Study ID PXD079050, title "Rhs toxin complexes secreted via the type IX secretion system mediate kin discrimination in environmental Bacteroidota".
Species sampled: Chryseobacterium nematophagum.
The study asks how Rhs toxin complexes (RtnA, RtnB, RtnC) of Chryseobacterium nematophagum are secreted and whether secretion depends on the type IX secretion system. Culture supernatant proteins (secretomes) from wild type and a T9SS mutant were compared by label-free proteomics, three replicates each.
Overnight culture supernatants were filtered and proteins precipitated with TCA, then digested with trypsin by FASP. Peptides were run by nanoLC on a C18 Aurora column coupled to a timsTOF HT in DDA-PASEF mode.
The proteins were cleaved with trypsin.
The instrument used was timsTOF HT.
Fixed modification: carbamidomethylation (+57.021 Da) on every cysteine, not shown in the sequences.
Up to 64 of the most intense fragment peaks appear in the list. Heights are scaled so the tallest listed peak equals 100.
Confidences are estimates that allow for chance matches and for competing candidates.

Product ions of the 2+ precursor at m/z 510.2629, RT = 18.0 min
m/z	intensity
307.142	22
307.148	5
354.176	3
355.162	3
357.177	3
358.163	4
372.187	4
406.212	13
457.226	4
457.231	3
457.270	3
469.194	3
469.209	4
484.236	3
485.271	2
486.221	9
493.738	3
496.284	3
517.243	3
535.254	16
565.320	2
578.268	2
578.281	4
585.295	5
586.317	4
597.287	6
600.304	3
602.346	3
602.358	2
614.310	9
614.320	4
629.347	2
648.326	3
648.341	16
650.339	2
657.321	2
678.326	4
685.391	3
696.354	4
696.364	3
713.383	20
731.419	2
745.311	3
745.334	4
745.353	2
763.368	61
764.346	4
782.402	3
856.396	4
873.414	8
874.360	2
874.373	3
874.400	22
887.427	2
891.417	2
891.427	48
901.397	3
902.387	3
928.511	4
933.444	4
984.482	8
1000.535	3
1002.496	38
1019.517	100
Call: KQDIEVCK, confident, 99%
Modified residues: only the fixed ones
Calculated mass: 1018.5117 Da
Mass error: -0.5 ppm
Explained intensity: 71%
Bond coverage: 7 of 7
Residues the ladder does not order: none
Ions assigned: {"y2+ +CK": 307.142, "y3+ +V": 406.212, "y4+ +E": 535.254, "y5+ +I": 648.341, "y6+ +D": 763.368, "y7+ +Q": 891.427, "b3+ +KQD": 372.187, "b4+ +I": 485.271, "b5+ +E": 614.310, "b6+ +V": 713.383, "b7+ +C": 873.414, "y4-H2O+": 517.243, "y6-H2O+": 745.353, "y7-NH3+": 874.400, "b3-H2O+": 354.176, "b3-NH3+": 355.162, "b5-NH3+": 597.287, "b6-NH3+": 696.354, "b7-NH3+": 856.396, "a5+": 586.317, "a6+": 685.391, "prec+": 1019.517, "int. QDI": 357.177, "int. DIE": 358.163, "int. DIEV": 457.231, "int. QDIE": 486.221}